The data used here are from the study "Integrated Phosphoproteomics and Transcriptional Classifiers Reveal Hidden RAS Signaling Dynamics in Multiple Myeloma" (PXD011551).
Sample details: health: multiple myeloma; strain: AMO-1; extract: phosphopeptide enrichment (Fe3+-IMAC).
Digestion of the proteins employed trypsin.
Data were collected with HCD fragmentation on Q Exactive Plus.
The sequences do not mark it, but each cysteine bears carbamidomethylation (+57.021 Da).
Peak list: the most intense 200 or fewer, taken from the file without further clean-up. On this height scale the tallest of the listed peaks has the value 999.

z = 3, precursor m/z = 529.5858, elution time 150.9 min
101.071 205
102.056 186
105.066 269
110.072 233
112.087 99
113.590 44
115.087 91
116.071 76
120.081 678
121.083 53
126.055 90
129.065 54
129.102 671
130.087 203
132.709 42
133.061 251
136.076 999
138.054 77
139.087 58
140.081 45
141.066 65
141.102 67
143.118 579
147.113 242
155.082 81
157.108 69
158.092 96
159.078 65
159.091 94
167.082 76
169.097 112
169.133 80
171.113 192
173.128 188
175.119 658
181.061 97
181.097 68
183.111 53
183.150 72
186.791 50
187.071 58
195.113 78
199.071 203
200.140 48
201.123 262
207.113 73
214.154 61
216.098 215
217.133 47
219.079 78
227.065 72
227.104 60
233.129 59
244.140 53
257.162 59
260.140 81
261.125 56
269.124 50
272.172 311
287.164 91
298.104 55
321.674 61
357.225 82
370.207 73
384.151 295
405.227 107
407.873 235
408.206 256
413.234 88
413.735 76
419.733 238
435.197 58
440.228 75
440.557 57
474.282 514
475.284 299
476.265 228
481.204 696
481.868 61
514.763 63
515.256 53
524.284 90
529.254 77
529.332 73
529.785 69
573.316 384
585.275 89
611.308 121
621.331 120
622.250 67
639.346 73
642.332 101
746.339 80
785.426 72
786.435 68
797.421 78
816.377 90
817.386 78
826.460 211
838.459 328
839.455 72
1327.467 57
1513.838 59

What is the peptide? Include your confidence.
AVPPGNDPVS[Phospho]PAMVR (very high)

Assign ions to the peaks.
112.09 imm R-NH3, 143.12 a2, 157.11 y1-H2O, 158.09 y1-NH3, 171.11 b2, 175.12 y1, 257.16 y2-NH3, 269.12 internal PGN, 287.16 y5^2, 321.67 y6-H3PO4^2, 384.15 internal PGND, 405.23 y3, 419.73 y8-H3PO4^2, 476.27 y4, 481.20 internal PPGND, 573.32 y5, 611.31 y12-H3PO4^2, 642.33 y6-H3PO4, 838.46 y8-H3PO4, 839.46 y8-H3PO4+i

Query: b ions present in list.
b2.